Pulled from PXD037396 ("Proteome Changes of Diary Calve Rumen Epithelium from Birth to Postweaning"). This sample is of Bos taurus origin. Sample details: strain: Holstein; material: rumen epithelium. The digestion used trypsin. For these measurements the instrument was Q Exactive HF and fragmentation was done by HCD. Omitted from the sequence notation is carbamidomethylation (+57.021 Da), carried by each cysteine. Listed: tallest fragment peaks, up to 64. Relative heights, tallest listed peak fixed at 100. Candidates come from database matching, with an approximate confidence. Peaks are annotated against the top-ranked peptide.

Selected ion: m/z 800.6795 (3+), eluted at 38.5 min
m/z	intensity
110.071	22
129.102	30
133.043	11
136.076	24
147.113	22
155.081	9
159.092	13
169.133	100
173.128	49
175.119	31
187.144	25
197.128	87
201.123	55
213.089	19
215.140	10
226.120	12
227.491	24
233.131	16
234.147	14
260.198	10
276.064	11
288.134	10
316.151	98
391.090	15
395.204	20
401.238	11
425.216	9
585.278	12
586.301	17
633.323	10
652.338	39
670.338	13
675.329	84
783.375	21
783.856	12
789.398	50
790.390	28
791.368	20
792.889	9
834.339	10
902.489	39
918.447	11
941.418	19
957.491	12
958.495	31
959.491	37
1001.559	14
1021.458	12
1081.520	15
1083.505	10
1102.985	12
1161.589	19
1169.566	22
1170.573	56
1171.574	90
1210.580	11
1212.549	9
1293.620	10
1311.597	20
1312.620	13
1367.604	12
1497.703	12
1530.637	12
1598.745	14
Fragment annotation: 175.119 y1, 425.216 y3, 652.338 y5, 789.398 y6, 395.204 y6²⁺, 902.489 y7, 1001.559 y8, 1161.589 y9, 783.856 y12²⁺, 941.418 y15²⁺, 276.064 b2, 391.090 b3, 834.339 b7, 133.043 a1, 316.151 internal-SVE, 110.071 imm H, 136.076 imm Y
Peptide matches: {"CDDKSVENCMCVLHNLSYR": "99%"}
Mods: only the fixed ones
Molecular formula: C96H154N30O34S4
Precursor mass error: +1.7 ppm
Explained intensity: 28%
Bonds covered: 11 of 18
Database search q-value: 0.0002